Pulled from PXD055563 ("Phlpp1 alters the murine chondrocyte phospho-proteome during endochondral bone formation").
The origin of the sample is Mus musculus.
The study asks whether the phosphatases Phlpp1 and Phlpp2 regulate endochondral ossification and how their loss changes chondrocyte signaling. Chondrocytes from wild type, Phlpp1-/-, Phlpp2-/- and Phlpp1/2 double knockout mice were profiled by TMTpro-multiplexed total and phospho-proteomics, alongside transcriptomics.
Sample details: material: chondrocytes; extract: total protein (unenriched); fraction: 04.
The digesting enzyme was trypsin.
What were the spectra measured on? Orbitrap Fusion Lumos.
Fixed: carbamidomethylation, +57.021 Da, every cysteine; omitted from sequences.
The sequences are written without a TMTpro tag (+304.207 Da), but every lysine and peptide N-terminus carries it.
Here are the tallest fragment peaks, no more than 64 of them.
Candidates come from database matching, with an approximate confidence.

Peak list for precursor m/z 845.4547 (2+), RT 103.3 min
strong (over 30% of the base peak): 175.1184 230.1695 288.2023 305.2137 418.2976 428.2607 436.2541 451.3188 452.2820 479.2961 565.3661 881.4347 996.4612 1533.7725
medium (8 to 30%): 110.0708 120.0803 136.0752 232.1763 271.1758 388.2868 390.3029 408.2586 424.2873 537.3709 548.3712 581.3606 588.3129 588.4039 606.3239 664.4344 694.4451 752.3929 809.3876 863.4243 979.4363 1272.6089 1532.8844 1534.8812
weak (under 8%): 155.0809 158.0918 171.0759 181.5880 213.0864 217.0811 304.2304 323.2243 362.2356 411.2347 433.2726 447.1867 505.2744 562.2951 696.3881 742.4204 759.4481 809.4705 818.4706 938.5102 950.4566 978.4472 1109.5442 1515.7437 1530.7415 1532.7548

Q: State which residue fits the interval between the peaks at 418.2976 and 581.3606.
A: Spacing 163.0630 -> tyrosine (Y), residue mass 163.0633.

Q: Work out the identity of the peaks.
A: 120.0803 is F immonium, 136.0752 is Y immonium, 158.0918 is y1-NH3+, 175.1184 is y1+, 271.1758 is y2-NH3+, 288.2023 is y2+, 305.2137 is tag ion, 390.3029 is a1+, 418.2976 is b1+, 581.3606 is b2+, 694.4451 is b3+, 752.3929 is y6+, 809.4705 is b4+, 863.4243 is y7-H2O+, 881.4347 is y7+, 938.5102 is b5+, 978.4472 is y8-H2O+, 979.4363 is y8-NH3+, 996.4612 is y8+, 1109.5442 is y9+, 1272.6089 is y10+

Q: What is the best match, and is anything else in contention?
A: LYLN(deam)ETFSELR 0.99

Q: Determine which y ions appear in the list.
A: y1, y2, y6, y7, y8, y9 and y10.

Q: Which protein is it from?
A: Multifunctional protein CAD (Cad, B2RQC6), residues 1557 to 1567.